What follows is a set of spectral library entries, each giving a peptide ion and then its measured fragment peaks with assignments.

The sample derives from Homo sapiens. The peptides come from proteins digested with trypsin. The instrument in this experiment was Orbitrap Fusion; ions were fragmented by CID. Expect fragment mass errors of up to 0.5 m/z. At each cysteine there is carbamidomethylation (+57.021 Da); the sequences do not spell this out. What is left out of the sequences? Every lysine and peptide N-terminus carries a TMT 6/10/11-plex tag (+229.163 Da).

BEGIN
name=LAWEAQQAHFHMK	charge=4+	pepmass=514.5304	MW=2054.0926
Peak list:
286.85 <9>,
300.63 <18>,
342.92 <17>,
365.27 <29>,
370.76 <9>,
376.33 <32> (y1),
396.29 <12> (b2-H2O or y4(2+)),
400.59 <20>,
401.30 <13>,
409.05 <9>,
413.54 <42>,
414.28 <49> (b2),
415.35 <10> (b2 13C),
419.09 <13>,
431.37 <29>,
437.42 <11>,
443.13 <98> (y9(3+)),
463.25 <11>,
464.95 <35> (b6(2+)),
472.22 <19>,
473.32 <13>,
479.85 <27>,
483.17 <14>,
485.94 <9>,
489.49 <11>,
496.35 <11>,
497.47 <14>,
498.86 <11>,
500.45 <82> (y6(2+)),
501.48 <13>,
504.08 <13>,
505.95 <26>,
507.26 <29> (y2),
508.38 <34>,
509.47 <12>,
528.94 <16> (b7(2+)),
530.81 <10>,
540.20 <11>,
555.24 <17>,
555.84 <36>,
556.54 <16>,
564.39 <78> (y7(2+) or b8(2+)),
565.35 <19>,
600.40 <58> (b3),
601.36 <24> (b3 13C),
610.76 <9>,
619.75 <62>,
620.59 <46>,
628.52 <68> (y8(2+)),
629.37 <15>,
632.64 <9>,
646.37 <17>,
655.55 <9>,
664.03 <97> (y9(2+)),
665.00 <33>,
693.30 <10>,
694.24 <27>,
695.19 <25>,
711.04 <9>,
719.56 <15>,
728.54 <24> (y10(2+)),
729.42 <100> (b4),
730.40 <30> (b4 13C),
800.46 <19> (b5)
END
Assignment confidence: 99%